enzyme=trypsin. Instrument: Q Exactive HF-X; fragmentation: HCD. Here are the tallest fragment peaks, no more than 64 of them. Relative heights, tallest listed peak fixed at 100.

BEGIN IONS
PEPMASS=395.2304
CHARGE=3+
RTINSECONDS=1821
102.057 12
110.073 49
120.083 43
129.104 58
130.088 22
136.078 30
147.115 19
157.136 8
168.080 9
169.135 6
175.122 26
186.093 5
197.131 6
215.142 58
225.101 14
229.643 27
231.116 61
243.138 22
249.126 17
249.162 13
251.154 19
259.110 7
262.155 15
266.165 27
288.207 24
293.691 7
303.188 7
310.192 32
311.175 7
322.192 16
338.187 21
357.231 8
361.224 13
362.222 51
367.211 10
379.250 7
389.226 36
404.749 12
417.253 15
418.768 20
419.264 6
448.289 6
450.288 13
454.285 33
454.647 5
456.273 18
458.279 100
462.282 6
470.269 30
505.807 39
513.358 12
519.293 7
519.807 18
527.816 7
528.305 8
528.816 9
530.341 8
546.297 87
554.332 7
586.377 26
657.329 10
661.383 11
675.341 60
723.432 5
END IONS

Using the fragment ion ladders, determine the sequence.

The 3+ precursor ion, m/z 395.2304, has neutral mass 1182.669 Da.

y series from the C-terminal end, starting value H2O + H+ (19.018):
y1 175.122: +156.104 = R
y2 262.155: +87.033 = S
y3 361.224: +99.069 = V
y4 458.279: +97.055 = P
y5 586.377: +128.098 = K
y6 723.432: +137.055 = H
MH+ minus the last y ion: 460.24 = residues not identified by this step

Sequence with mass gaps: {460.24}HKPVSR.

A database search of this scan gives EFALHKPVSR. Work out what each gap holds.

The gap of 460.24 is EFAL, calculated 460.232.
Its calculated mass is 1182.651 Da, and the precursor gives 1182.669.

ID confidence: almost certain
Marked peaks: 102.057 is a_1, 110.073 is H immonium, 120.083 is F immonium, 175.122 is y_1, 229.643 is y_4(2+), 249.126 is a_2, 259.110 is b_2-18, 262.155 is y_2, 293.691 is y_5(2+), 322.192 is int ALH, 361.224 is y_3, 362.222 is y_6(2+), 379.250 is int LHK, 389.226 is prec-18(3+), 418.768 is y_7(2+), 450.288 is int ALHK, 454.285 is y_8(2+), 458.279 is y_4, 527.816 is y_9(2+), 586.377 is y_5, 723.432 is y_6